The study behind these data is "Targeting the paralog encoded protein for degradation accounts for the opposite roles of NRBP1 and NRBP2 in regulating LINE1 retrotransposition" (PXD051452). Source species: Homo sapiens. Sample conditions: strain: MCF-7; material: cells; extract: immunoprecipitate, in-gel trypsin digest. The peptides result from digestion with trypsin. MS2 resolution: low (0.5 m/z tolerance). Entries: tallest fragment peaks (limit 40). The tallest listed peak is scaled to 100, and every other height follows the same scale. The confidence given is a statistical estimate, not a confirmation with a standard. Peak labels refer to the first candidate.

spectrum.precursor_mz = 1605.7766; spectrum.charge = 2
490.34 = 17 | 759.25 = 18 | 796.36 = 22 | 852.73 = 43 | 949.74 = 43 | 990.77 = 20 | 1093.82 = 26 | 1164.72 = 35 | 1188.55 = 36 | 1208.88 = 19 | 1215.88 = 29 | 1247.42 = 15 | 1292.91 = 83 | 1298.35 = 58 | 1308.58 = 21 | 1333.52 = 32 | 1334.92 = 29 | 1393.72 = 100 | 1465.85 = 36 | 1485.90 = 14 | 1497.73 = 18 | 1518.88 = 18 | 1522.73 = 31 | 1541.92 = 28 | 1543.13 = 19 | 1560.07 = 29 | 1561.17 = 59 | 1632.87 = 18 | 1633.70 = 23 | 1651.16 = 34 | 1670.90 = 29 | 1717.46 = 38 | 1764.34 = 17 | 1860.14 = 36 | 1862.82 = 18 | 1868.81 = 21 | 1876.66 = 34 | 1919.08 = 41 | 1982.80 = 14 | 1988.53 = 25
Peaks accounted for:
* 490.34 = y4
* 852.73 = y7 +QSF
* 1093.82 = y9 +LQ
* 1164.72 = y10 +A
* 1292.91 = y11 +Q
* 1393.72 = y12 +T
* 1522.73 = y13 +E
* 1651.16 = y14 +Q
* 1764.34 = y15 +L
* 949.74 = b8
* 1334.92 = b11 +QEQ
* 1561.17 = b13 +LL
* 1919.08 = b16 +QET
* 1188.55 = b10-H2O
* 1670.90 = b14-H2O
Likeliest peptide: SEEM[+15.9949]QTVQQEQLLQETQALQQSFLSE[+14.0157]K
Confidence in the match: 35%
Also possible: something unlisted (65%)
Neutral mass: 3209.539 Da